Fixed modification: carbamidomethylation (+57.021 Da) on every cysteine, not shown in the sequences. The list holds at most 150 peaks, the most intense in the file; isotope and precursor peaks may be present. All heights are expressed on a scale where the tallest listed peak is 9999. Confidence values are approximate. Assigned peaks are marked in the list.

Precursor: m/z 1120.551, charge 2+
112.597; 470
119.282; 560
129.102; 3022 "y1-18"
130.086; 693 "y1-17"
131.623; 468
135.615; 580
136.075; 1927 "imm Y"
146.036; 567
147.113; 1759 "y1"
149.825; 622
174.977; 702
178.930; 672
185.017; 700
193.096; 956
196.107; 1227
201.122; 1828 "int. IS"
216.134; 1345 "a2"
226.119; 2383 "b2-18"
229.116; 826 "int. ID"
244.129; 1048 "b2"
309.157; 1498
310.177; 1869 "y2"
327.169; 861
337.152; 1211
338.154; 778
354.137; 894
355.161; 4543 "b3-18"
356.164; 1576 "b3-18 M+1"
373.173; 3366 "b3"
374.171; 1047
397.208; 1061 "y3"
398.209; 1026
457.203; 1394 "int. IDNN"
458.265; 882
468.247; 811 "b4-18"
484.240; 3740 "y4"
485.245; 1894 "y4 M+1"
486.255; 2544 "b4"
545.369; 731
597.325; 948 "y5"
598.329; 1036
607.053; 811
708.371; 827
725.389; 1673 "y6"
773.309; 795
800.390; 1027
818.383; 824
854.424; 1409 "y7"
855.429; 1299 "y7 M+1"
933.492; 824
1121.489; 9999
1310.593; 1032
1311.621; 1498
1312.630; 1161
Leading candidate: (fo)-SKELTTEIDNNIEQISSYK
Certainty: strong
Intensity explained: 54%
Bonds covered: 10 of 18
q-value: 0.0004
Observed mass: 2239.087 Da

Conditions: The sample is from Mus musculus. Experimental condition: material: keratinocytes; genotype: Cre-inducible TurboID-MAP3K1 transgenic. The protease used was trypsin. Instrument used: Orbitrap Eclipse. Fragmentation used: HCD.